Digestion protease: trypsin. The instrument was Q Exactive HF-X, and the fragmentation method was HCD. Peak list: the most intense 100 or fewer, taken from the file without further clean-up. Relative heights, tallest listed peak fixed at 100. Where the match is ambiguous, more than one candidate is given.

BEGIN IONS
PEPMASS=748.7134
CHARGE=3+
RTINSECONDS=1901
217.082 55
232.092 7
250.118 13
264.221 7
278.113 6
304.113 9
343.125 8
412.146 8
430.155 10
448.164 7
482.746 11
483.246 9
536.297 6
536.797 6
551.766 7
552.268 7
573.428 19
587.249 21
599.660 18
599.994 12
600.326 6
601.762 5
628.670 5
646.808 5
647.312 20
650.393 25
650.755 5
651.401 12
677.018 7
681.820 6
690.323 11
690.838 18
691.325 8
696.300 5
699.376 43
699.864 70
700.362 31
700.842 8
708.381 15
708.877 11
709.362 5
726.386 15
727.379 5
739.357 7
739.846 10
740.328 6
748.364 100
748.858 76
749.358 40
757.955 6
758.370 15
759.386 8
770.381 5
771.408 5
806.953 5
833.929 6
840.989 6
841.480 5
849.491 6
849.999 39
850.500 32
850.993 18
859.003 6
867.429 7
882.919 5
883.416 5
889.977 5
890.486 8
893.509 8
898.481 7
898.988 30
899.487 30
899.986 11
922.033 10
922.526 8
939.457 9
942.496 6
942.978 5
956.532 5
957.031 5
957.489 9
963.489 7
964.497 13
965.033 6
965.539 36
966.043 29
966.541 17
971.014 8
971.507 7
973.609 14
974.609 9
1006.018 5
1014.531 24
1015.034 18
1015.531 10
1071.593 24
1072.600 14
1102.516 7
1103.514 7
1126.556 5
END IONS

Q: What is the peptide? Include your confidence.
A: SESGSPSAGGHSK[+4.0251]PPHS[+79.9663]PLVLK[+4.0251], 0.99

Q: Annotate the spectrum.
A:
b2	217.082
y17-H3PO4++	849.999
y20-H3PO4++	965.539
y17-H3PO4++ isotope	850.500
y17++ isotope	899.487
y17++	898.988
y20-H3PO4++ isotope	966.043
y20++	1014.531
y9	1071.593
y5	573.428
y20++ isotope	1015.034
y20-H3PO4++ 2nd isotope	966.541
y9-H3PO4	973.609
y9 isotope	1072.600
y17++ 2nd isotope	899.986
b5-H2O	430.155
y19-H3PO4++	922.033
y20++ 2nd isotope	1015.531
b3	304.113
y9-H3PO4 isotope	974.609
y19-H3PO4++ isotope	922.526
b4-H2O	343.125
y19++	971.014
y17-NH3++	890.486
y18-H3PO4++	893.509
y2	264.221
b5	448.164
int SGS	232.092
y9++	536.297
y18++	942.496
y15-H3PO4++	757.955
y9++ isotope	536.797
y8-H2O	956.532
y17-H2O++	889.977
y15++	806.953

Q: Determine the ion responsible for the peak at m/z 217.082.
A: It is b2 at m/z 217.082: the first 2 residues (SE), charge 1+.

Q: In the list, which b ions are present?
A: b2, b3 and b5.

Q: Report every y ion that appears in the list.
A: y2, y5, y9, y15, y17, y18, y19 and y20.

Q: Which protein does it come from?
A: Myc proto-oncogene protein (MYC, P01106), residues 292 to 313.